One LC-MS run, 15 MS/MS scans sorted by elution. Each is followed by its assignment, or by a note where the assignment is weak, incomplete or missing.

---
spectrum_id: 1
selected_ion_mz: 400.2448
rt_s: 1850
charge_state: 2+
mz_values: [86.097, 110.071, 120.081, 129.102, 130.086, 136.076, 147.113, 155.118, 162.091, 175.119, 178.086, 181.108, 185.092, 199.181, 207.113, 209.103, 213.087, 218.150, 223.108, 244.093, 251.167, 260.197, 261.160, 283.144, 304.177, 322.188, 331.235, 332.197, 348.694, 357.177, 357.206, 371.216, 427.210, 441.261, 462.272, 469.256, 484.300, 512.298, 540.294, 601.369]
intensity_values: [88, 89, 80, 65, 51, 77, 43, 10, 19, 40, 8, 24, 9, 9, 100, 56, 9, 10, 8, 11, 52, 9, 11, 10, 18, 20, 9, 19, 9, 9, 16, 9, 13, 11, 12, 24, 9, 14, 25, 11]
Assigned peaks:
110.07  imm H
86.10  imm L/I
120.08  imm F
129.10  y1-18
209.10  b2
130.09  y1-17
147.11  y1
540.29  b5
469.26  b4
181.11  a2
322.19  b3
332.20  internal-ALF
304.18  b3-18
512.30  a5
261.16  internal-LF
441.26  a4
260.20  y2
331.24  y3
Proposed peptide: HALFAIK (likely, 75%); else something else (unlikely, 25%)

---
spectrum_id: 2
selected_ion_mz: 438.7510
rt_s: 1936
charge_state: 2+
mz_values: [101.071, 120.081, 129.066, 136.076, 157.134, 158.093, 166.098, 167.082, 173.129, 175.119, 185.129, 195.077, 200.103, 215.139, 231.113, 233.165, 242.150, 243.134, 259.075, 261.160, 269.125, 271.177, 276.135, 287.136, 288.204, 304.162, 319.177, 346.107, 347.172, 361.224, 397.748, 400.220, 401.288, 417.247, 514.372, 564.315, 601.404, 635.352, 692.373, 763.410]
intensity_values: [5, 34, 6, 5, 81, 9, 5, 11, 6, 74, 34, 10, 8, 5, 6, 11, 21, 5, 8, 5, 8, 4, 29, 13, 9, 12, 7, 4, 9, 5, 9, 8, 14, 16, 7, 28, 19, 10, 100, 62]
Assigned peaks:
175.12  y1
763.41  y6
120.08  imm F
564.32  y4
242.15  b2
417.25  y3
287.14  y2-17
304.16  y2
635.35  y5
158.09  y1-17
347.17  internal-QAF
400.22  y3-17
101.07  imm Q
Proposed peptide: LQAFIER (unlikely, 30%); else LQAFLER (unlikely, 30%); else IQAFLER (unlikely, 30%); else ALAGFIER (unlikely, 10%)

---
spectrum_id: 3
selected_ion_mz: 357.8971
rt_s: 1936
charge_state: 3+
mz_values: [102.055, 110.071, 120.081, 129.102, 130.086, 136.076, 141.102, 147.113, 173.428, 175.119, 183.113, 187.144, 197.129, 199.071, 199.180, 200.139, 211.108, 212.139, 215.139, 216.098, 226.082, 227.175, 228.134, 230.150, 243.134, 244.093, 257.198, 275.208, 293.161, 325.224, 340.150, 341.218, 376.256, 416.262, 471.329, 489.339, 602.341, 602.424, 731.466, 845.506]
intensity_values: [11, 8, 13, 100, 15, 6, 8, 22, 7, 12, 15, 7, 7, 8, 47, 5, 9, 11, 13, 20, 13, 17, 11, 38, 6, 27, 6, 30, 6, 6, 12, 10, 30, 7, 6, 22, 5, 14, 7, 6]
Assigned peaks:
129.10  y1-18
199.18  a2
275.21  y2
376.26  y3
147.11  y1
489.34  y4
227.18  b2
130.09  y1-17
602.42  y5
102.06  imm E
341.22  b3
731.47  y6
845.51  y7
257.20  y2-18
471.33  y4-18
Proposed peptide: LLNELLTKK (confident, 99%)

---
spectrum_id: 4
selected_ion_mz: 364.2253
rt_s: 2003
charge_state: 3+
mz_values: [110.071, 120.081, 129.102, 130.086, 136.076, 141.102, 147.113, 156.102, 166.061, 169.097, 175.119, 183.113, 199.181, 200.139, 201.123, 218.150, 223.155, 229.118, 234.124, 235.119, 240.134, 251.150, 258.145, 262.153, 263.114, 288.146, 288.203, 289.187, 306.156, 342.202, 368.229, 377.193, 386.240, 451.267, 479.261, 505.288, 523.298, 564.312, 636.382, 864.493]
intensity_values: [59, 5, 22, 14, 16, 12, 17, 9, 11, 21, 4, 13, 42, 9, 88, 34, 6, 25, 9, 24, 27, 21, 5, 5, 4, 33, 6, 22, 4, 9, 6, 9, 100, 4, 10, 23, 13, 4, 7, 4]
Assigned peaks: -
Proposed peptide: unidentified

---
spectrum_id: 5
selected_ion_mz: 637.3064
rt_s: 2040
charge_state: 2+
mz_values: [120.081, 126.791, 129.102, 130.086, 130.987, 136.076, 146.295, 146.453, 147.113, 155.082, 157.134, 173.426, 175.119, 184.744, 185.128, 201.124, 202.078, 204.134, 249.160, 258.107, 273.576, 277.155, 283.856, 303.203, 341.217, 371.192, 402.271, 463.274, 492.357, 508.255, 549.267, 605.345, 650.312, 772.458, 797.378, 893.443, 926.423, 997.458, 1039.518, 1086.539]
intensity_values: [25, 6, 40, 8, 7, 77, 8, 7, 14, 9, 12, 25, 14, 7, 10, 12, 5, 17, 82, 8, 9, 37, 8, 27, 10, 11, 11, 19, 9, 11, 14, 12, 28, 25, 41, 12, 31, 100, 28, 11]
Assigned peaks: -
Proposed peptide: no reliable match

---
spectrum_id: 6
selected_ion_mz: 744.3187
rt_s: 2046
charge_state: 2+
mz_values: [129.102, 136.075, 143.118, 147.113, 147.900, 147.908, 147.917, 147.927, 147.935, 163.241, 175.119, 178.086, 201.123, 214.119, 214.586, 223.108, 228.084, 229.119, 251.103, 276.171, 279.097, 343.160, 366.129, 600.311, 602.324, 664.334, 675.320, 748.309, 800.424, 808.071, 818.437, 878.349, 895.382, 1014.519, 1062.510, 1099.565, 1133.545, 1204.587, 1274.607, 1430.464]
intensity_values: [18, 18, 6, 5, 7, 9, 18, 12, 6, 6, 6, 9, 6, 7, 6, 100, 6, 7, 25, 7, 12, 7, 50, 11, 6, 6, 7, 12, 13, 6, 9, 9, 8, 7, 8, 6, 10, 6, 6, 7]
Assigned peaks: -
Proposed peptide: none found

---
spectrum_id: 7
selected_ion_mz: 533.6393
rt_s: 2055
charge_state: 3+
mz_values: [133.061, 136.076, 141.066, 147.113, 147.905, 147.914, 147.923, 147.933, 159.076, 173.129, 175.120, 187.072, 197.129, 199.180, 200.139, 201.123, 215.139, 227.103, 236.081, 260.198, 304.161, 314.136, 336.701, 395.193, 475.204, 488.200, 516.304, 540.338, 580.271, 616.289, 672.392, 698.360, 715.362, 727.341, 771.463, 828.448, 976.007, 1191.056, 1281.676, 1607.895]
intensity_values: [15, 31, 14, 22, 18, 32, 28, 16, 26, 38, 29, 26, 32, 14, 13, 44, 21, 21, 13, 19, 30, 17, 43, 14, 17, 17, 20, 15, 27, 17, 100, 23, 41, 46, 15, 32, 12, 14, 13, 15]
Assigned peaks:
672.39  y6
336.70  y6^2+
715.36  b7
828.45  b8
187.07  b2
159.08  a2
147.11  y1
215.14  y4-17^2+
260.20  y2
488.20  b5
314.14  internal-PES
616.29  b6
771.46  y7
Proposed peptide: GEEATKVIVPESVLK (probable, 95%)

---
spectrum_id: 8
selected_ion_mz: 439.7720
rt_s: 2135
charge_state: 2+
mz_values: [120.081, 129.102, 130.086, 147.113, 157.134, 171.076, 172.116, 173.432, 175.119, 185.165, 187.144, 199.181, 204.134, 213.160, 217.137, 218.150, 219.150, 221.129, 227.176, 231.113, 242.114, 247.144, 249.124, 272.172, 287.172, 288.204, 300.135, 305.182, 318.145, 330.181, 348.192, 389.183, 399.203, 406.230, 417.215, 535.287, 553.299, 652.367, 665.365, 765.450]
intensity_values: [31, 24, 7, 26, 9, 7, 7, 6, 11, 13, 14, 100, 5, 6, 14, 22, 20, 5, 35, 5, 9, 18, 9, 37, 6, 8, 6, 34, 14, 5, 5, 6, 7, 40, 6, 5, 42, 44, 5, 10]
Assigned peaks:
199.18  a2
652.37  y6
553.30  y5
406.23  y4
227.18  b2
305.18  y3
120.08  imm F
147.11  y1
129.10  y1-18
218.15  y2
219.15  internal-VF-28
247.14  internal-VF
185.17  internal-LV-28
765.45  y7
249.12  internal-FT
130.09  y1-17
213.16  internal-LV
287.17  y3-18
535.29  y5-18
221.13  internal-FT-28
231.11  internal-FT-18
348.19  internal-VFT
330.18  internal-VFT-18
Proposed peptide: LLVFTSAK (possible, 50%); else LIVFTSAK (possible, 50%)
Leucine and isoleucine cannot be told apart here.

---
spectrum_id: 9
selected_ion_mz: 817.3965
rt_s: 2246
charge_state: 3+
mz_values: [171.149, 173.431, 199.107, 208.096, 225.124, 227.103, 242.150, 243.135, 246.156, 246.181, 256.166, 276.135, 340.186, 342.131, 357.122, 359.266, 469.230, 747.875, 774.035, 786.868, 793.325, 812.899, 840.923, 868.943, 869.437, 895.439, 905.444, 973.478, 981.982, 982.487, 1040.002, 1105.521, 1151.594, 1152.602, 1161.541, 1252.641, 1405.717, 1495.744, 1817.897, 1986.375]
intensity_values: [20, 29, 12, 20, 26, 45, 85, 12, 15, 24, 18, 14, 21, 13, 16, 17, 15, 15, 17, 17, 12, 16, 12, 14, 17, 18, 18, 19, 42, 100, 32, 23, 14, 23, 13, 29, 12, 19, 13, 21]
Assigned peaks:
242.15  b2
981.98  y17^2+
1252.64  y11
225.12  b2-17
246.18  y2
340.19  internal-PEL
973.48  y17-17^2+
895.44  y7
869.44  y15^2+ isotope
359.27  y3
747.88  y13^2+
469.23  internal-PELE
868.94  y15^2+
1151.59  y10
342.13  internal-DPE
Proposed peptide: IQMDPELENQTGAKYEEDLVK (probable, 90%)

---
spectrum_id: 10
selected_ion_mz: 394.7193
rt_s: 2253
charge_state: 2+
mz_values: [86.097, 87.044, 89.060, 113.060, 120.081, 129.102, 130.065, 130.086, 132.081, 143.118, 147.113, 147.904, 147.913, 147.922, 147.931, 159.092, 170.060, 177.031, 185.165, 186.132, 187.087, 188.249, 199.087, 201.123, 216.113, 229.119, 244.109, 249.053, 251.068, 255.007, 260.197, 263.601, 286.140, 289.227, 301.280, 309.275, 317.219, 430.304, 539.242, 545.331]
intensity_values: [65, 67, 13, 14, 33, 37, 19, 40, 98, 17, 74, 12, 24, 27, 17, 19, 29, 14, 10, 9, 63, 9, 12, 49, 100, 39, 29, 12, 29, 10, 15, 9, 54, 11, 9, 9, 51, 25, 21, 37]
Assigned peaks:
216.11  a2
147.11  y1
86.10  imm L/I
286.14  internal-DIG
317.22  y3
130.09  y1-17
129.10  y1-18
545.33  y5
244.11  b2
430.30  y4
159.09  imm W
260.20  y2
Proposed peptide: GWDIGIK (likely, 70%); else GWDLGIK (unlikely, 20%)
Leucine and isoleucine cannot be told apart here.

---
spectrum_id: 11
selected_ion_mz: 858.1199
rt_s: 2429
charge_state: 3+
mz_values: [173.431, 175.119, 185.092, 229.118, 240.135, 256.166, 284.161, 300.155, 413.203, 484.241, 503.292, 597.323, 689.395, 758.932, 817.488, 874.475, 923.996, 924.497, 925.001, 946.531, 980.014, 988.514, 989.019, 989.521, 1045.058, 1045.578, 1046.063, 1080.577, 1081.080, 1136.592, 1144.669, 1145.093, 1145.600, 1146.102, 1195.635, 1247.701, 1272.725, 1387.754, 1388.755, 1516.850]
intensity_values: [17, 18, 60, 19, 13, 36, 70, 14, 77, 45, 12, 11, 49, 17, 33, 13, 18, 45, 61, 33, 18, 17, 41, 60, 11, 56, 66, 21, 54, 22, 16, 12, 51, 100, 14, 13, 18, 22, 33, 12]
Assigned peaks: -
Proposed peptide: no confident match

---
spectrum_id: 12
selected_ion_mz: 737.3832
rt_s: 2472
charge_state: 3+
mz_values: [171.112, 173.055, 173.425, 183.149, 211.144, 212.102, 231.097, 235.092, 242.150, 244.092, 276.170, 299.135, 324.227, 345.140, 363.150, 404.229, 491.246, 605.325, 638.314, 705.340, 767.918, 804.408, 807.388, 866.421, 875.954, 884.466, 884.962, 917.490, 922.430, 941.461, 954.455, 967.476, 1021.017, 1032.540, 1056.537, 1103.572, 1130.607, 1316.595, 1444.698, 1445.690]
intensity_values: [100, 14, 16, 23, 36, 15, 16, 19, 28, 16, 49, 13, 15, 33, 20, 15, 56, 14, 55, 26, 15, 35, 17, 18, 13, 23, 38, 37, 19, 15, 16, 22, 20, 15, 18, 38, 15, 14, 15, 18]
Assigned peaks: -
Proposed peptide: no confident match

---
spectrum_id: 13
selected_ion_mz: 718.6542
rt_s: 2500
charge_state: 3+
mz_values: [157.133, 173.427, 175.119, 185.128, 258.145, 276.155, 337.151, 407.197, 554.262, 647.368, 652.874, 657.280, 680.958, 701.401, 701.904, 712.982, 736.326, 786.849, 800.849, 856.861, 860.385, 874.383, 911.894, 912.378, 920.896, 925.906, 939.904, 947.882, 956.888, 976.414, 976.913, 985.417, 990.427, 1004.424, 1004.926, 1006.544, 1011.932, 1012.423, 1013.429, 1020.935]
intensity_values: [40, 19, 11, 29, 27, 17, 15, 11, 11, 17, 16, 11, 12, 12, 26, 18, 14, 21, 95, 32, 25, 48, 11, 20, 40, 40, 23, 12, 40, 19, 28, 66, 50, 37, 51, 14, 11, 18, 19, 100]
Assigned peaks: -
Proposed peptide: none found

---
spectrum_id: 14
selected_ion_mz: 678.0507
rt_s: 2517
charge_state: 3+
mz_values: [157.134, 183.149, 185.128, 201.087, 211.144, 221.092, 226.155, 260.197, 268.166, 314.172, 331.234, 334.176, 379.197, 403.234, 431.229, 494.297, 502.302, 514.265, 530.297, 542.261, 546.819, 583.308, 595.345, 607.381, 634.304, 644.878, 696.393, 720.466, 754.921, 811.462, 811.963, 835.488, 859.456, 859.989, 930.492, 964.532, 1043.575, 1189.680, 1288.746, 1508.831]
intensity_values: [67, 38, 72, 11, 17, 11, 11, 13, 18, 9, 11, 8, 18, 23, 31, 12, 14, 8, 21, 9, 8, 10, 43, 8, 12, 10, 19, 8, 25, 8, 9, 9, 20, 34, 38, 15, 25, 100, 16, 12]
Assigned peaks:
185.13  b2
157.13  a2
859.99  y15^2+
754.92  y13^2+
268.17  internal-GLP
1508.83  y13
314.17  b3
811.96  y14^2+ isotope
811.46  y14^2+
Proposed peptide: ALEPLHGLPLM(ox)KQLQTAR (possible, 60%); else something else (possible, 40%)

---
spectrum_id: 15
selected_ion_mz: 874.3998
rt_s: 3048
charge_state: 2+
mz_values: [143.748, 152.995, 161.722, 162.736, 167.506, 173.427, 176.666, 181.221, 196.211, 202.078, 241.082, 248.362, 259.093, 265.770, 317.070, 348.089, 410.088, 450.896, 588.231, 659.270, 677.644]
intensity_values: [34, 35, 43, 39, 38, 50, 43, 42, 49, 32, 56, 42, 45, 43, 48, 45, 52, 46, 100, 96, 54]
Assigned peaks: -
Proposed peptide: none found

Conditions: Proteins were digested with trypsin. Instrument used: Orbitrap Fusion. Fragmentation used: HCD.